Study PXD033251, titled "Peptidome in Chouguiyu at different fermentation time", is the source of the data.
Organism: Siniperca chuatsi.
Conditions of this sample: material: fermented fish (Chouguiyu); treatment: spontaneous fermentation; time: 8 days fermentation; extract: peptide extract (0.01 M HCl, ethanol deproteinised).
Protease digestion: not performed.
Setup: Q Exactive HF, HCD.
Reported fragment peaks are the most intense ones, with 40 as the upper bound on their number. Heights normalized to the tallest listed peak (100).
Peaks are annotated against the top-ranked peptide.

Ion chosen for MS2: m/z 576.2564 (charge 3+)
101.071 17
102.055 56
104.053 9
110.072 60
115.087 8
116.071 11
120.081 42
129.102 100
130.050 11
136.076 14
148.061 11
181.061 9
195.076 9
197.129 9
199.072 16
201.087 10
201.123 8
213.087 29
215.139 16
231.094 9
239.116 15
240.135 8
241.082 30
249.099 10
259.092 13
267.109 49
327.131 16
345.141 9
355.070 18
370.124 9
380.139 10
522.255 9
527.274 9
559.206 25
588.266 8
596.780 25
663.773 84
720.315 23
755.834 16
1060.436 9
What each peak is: 201.087: y3(2+) +NHM | 596.780: y10(2+) | 259.092: b2 +EE | 588.266: y10-NH3(2+) | 241.082: b2-H2O | 370.124: b3-H2O | 102.055: a1 | 231.094: a2 | 104.053: immonium M | 110.072: immonium H | 120.081: immonium F
Putative IDs:
- EEEFPDLSKHNNHM [0.60]
- anything else [0.40]